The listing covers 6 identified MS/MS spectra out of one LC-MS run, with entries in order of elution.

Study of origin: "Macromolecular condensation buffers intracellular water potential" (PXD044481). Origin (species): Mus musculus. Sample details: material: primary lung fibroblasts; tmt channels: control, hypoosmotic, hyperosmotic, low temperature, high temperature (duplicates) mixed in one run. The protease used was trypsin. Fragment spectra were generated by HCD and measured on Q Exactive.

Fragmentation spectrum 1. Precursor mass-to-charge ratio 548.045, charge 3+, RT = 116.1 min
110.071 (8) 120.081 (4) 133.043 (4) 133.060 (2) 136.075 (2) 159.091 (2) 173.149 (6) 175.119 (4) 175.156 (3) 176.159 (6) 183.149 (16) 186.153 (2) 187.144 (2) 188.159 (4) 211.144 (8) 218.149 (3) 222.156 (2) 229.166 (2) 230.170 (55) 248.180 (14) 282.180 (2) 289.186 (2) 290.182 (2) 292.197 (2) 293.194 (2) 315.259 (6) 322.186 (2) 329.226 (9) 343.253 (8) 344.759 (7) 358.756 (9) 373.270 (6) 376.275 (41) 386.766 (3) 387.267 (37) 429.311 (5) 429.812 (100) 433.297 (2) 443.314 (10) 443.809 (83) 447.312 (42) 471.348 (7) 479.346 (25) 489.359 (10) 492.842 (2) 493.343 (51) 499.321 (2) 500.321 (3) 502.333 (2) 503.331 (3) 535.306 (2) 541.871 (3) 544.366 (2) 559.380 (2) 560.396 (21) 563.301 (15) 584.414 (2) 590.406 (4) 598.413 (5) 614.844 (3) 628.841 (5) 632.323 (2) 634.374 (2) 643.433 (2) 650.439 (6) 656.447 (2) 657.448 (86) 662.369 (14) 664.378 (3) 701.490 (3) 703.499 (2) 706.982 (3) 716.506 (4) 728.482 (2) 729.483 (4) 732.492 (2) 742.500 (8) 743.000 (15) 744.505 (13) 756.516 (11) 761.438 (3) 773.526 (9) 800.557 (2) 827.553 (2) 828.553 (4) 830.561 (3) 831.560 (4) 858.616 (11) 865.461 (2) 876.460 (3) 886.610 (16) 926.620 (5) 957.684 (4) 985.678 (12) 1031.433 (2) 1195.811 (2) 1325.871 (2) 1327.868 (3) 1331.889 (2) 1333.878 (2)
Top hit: [TMT6plex]-LSK[TMT6plex]VAPVIK[TMT6plex] - probable, 85%
Identified fragments:
mz,ion
443.809,b(4)^2
230.170,cleaved tag
376.275,y(1)
886.610,b(4)
756.516,y(5)
858.616,a(4)
489.359,y(2)
343.253,b(1)
471.348,y(2)-H2O
315.259,a(1)
650.439,y(8)^2
598.413,y(7)-NH3^2
1195.811,y(7)-NH3

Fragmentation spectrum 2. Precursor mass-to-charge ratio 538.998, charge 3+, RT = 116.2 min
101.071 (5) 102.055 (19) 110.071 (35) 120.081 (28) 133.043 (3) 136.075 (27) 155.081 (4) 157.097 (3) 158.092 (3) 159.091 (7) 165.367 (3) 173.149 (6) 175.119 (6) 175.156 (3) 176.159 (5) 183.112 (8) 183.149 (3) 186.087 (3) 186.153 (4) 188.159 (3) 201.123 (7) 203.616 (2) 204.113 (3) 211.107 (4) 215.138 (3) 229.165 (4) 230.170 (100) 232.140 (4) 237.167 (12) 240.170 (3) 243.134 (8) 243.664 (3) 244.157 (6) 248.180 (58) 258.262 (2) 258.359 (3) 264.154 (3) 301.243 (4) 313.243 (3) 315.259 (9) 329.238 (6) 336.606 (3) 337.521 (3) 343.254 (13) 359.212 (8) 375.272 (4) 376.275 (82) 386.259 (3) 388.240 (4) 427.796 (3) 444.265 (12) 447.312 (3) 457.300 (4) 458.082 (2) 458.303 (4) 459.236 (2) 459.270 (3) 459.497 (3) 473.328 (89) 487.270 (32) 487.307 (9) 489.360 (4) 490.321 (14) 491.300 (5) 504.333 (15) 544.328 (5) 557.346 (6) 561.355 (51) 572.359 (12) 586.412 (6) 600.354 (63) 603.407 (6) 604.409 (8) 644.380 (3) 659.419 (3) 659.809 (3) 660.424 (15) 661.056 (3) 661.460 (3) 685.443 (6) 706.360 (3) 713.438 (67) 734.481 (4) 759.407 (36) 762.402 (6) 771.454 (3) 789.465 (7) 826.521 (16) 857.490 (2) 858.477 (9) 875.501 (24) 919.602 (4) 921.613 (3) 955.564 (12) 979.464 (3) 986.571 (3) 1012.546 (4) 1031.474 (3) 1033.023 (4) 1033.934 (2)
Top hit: [TMT6plex]-EQLLIEVGQK[TMT6plex] - secure, 99%
Identified fragments:
mz,ion
230.170,cleaved tag
376.275,y(1)
713.438,b(4)
600.354,b(3)
561.355,y(3)
487.270,b(2)
102.055,immonium E
826.521,b(5)
660.424,y(4)
504.333,y(2)
572.359,a(3)
955.564,b(6)
487.307,y(2)-NH3
359.212,b(1)
789.465,y(5)
244.157,y(2)-NH3^2
685.443,a(4)
544.328,y(3)-NH3
101.071,immonium Q
459.270,a(2)
771.454,y(5)-H2O

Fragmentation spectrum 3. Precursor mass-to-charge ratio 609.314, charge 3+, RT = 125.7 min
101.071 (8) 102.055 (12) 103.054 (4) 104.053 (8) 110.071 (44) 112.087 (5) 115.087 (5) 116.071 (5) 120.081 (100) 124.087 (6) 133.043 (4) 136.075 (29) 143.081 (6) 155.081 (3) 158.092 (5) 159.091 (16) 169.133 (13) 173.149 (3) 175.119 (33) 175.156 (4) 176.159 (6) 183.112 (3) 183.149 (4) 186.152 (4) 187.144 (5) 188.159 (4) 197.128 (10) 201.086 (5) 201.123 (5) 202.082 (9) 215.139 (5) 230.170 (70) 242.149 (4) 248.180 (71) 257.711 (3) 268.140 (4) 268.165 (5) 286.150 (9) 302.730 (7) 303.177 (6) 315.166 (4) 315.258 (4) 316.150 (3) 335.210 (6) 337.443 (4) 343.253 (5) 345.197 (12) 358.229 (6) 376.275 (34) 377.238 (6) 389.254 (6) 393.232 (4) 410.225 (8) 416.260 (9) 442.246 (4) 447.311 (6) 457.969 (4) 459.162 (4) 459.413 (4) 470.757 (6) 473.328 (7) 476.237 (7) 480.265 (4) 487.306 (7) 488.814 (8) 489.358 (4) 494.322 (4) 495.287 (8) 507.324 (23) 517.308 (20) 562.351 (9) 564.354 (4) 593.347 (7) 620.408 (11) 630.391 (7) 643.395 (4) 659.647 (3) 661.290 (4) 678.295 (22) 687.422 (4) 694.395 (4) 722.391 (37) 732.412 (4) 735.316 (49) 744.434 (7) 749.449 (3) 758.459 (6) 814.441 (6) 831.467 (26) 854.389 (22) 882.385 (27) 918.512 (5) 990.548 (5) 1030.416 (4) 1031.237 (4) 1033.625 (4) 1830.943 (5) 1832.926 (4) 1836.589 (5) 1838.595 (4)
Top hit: [TMT6plex]-DMSDGFISNLTIQR - secure, 99%
Identified fragments:
mz,ion
120.081,immonium F
230.170,cleaved tag
735.316,b(5)
175.119,y(1)
882.385,b(6)
831.467,y(7)
678.295,b(4)
854.389,a(6)
517.308,y(4)
345.197,b(1)
286.150,y(2)-NH3
416.260,y(3)
104.053,immonium M
101.071,immonium Q
630.391,y(5)
476.237,b(2)
744.434,y(6)
303.177,y(2)
814.441,y(7)-NH3
158.092,y(1)-NH3
112.087,immonium R-NH3
315.166,internal ISN

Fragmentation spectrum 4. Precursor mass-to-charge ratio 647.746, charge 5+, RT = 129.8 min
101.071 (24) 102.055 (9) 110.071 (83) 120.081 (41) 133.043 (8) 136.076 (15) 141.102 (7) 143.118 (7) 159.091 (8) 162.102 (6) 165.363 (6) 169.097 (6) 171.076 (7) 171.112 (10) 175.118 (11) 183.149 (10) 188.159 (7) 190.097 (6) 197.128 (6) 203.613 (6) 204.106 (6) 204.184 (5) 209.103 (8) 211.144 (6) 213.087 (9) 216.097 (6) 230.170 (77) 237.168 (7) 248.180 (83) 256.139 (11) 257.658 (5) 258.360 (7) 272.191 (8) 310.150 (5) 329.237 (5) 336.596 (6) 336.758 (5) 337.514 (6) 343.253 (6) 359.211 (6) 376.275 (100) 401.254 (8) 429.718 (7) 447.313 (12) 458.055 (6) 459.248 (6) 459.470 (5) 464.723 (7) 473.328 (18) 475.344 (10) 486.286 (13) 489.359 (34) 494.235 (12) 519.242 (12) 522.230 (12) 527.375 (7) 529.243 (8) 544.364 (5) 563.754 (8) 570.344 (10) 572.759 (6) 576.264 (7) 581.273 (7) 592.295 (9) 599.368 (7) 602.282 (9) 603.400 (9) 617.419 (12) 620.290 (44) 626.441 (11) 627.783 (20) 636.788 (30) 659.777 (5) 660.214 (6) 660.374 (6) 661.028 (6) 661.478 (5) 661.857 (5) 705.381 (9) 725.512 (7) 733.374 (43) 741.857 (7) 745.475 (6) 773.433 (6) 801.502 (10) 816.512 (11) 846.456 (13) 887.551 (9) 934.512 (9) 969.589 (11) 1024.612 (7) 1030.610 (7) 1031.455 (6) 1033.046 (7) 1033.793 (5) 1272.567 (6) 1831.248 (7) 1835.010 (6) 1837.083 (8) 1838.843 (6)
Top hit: [TMT6plex]-EC[Carbamidomethyl]TLLPDTAHPDAAFQLTHAAQQLK[TMT6plex] - secure, 99%
Identified fragments:
mz,ion
376.275,y(1)
110.071,immonium H
230.170,cleaved tag
620.290,b(3)
733.374,b(4)
120.081,immonium F
489.359,y(2)
101.071,immonium Q
846.456,b(5)
522.230,internal PDTAH
617.419,y(3)
519.242,b(2)
816.512,y(5)
934.512,y(15)^2
705.381,a(4)
592.295,a(3)
102.055,immonium E
887.551,y(6)
602.282,b(3)-H2O
133.043,immonium C(cam)
1024.612,y(7)
745.475,y(4)
359.211,b(1)
310.150,internal TAH

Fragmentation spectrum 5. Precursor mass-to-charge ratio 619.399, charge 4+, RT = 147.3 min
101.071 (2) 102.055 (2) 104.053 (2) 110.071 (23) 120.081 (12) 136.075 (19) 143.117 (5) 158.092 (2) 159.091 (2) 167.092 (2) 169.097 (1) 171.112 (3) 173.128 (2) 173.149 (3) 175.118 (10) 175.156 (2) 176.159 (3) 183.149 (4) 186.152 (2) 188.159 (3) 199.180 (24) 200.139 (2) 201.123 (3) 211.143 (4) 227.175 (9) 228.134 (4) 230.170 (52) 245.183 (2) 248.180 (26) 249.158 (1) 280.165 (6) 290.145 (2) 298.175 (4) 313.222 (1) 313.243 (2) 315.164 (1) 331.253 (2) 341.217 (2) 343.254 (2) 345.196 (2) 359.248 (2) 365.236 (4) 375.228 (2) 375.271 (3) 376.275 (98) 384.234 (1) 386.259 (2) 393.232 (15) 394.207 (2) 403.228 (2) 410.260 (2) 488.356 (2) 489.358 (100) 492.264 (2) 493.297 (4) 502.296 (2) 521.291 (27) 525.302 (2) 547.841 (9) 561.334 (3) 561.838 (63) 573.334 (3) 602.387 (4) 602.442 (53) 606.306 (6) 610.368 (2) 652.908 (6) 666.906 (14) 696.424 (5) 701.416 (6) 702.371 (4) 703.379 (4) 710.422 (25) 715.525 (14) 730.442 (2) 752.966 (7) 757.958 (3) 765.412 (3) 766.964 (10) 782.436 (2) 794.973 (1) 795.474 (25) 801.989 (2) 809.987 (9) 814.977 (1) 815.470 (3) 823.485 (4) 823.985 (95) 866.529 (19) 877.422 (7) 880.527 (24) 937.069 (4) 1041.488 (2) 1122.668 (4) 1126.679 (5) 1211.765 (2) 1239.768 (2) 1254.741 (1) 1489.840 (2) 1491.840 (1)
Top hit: [TMT6plex]-YQPFK[TMT6plex]PLSIGGIIILK[TMT6plex] - secure, 99%
Identified fragments:
mz,ion
489.358,y(2)
376.275,y(1)
823.985,b(11)^2
561.838,b(5)^2
602.442,y(3)
230.170,cleaved tag
521.291,b(2)
710.422,b(8)^2
795.474,b(10)^2
880.527,b(12)^2
199.180,internal II-CO
136.075,immonium Y
393.232,b(1)
666.906,b(7)^2
715.525,y(4)
120.081,immonium F
766.964,b(9)^2
227.175,internal II
280.165,internal PLS-H2O
701.416,b(8)-H2O^2
143.117,internal IG-CO
493.297,a(2)
937.069,b(13)^2
298.175,internal PLS
365.236,a(1)
183.149,internal PL-CO
228.134,internal IGG
211.143,internal PL
1122.668,b(5)
602.387,internal PFK[TMT6plex]
201.123,internal LS
765.412,b(4)
815.470,b(11)-NH3^2
171.112,internal IG
757.958,b(9)-H2O^2
173.128,internal LS-CO
359.248,y(1)-NH3
610.368,b(6)^2
245.183,y(2)^2
525.302,internal PLSIGG
341.217,internal IGGI
101.071,immonium Q
730.442,internal QPFK[TMT6plex]
315.164,internal SIGG
814.977,b(11)-H2O^2

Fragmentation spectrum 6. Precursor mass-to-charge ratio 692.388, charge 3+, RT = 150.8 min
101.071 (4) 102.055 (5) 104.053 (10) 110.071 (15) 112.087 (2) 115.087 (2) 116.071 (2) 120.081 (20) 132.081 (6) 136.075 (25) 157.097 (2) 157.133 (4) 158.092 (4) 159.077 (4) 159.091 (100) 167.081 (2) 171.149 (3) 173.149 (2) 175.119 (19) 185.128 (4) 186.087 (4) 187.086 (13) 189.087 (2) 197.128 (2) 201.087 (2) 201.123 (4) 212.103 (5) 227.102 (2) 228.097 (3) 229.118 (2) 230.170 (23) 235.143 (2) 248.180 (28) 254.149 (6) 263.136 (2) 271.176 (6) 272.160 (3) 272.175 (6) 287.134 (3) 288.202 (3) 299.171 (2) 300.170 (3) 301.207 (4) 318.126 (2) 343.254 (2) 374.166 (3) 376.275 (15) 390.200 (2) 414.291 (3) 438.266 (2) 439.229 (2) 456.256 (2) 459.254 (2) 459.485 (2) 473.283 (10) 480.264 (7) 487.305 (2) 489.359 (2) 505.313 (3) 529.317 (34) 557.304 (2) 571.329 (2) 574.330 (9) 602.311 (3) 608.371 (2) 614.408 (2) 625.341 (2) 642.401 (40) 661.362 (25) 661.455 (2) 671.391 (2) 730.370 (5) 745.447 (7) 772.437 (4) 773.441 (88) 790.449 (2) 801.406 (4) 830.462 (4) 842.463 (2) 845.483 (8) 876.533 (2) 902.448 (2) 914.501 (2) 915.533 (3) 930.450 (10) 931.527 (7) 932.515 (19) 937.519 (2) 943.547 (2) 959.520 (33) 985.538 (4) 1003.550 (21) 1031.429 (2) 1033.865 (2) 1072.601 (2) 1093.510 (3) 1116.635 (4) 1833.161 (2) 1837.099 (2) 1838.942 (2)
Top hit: [TMT6plex]-ALDLMWIASALSTGQIR - secure, 99%
Identified fragments:
mz,ion
159.091,immonium W
773.441,b(5)
642.401,b(4)
529.317,b(3)
959.520,b(6)
661.362,y(6)
230.170,cleaved tag
1003.550,y(10)
932.515,y(9)
175.119,y(1)
104.053,immonium M
473.283,y(4)
574.330,y(5)
845.483,y(8)
931.527,a(6)
745.447,a(5)
272.175,internal WI-CO
254.149,internal IAS-H2O
271.176,y(2)-NH3
201.123,internal LS
158.092,y(1)-NH3
185.128,internal IA
1116.635,y(11)
186.087,internal GQ
157.133,internal IA-CO
301.207,b(1)
159.077,internal AS
985.538,y(10)-H2O
101.071,immonium Q
288.202,y(2)
287.134,internal TGQ
300.170,internal WI
414.291,b(2)
272.160,internal IAS
374.166,internal STGQ
189.087,internal ST
614.408,a(4)
229.118,internal LD
456.256,y(4)-NH3
318.126,internal MW
1072.601,b(7)
299.171,internal GQI
557.304,y(5)-NH3
914.501,y(9)-H2O
112.087,immonium R-NH3